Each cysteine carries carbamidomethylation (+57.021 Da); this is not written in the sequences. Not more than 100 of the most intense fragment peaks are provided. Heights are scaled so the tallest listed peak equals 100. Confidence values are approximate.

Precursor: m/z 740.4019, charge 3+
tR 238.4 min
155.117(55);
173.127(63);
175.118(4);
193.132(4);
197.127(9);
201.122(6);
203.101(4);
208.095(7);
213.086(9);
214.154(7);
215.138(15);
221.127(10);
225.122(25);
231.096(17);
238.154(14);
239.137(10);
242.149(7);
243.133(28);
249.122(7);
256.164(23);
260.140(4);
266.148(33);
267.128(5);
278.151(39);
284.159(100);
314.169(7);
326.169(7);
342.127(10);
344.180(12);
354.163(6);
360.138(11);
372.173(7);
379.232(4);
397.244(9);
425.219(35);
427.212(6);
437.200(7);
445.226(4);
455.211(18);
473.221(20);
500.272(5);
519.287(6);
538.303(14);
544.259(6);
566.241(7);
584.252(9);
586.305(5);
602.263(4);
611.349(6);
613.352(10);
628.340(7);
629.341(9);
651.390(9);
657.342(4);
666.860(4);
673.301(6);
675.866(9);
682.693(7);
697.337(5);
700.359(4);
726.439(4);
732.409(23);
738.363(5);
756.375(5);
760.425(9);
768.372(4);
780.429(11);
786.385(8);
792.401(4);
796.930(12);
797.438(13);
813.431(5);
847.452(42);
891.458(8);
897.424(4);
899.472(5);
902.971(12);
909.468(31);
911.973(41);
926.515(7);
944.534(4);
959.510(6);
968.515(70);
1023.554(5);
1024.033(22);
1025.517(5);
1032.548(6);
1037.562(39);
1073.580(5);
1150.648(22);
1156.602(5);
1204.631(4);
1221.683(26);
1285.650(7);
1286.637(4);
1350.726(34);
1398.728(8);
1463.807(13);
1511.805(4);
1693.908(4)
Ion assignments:
mz,ion
278.151,y2 +MK
425.219,y3 +F
538.303,y4 +L
651.390,y5 +L
780.429,y6 +E
909.468,y7 +E
1037.562,y8 +K
519.287,y8^2+
1150.648,y9 +L
1221.683,y10 +A
611.349,y10^2+
1350.726,y11 +E
675.866,y11^2+
1463.807,y12 +I
732.409,y12^2+
796.930,y13^2+ +E
1693.908,y14 +T
847.452,y14^2+
911.973,y15^2+ +E
968.515,y16^2+ +L
1032.548,y17^2+ +Q
284.159,b2 +(+42.01)-LQ
397.244,b3 +L
756.375,b6 +ETE
260.140,y2-18
891.458,y7-18
666.860,y11-18^2+
902.971,y15-18^2+
959.510,y16-18^2+
1024.033,y17-17^2+
266.148,b2-18
379.232,b3-18
738.363,b6-18
256.164,a2
203.101,ET-28 internal
213.086,ET-18 internal
214.154,QL-28 internal
215.138,LE-28 internal
225.122,LE-18 internal
231.096,ET internal
242.149,QL internal
243.133,LE internal
314.169,IEA internal
326.169,LET-18 internal
342.127,ETE-18 internal
344.180,LET internal
354.163,EIE-18 internal
360.138,ETE internal
372.173,EIE internal
473.221,LETE internal
500.272,LKEE internal
797.438,y13^2+ isotope
Interpretation: (+42.01)-LQLETEIEALKEELLFMK
Probability: 0.99
Modified residues: acetylation on the N-terminus; Formula: C101H167N21O32S; Precursor error: +1.4 ppm; Protein: Keratin, type I cytoskeletal 18 (KRT18, P05783); Residues: 197-214; Order not shown by the fragments: M17-K18

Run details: Taxonomy: Homo sapiens. Sample conditions: material: cultured cells; medium: RPMI 1640 with 10% fetal calf serum. Enzymatic digestion was performed using trypsin. Fragmentation technique: HCD.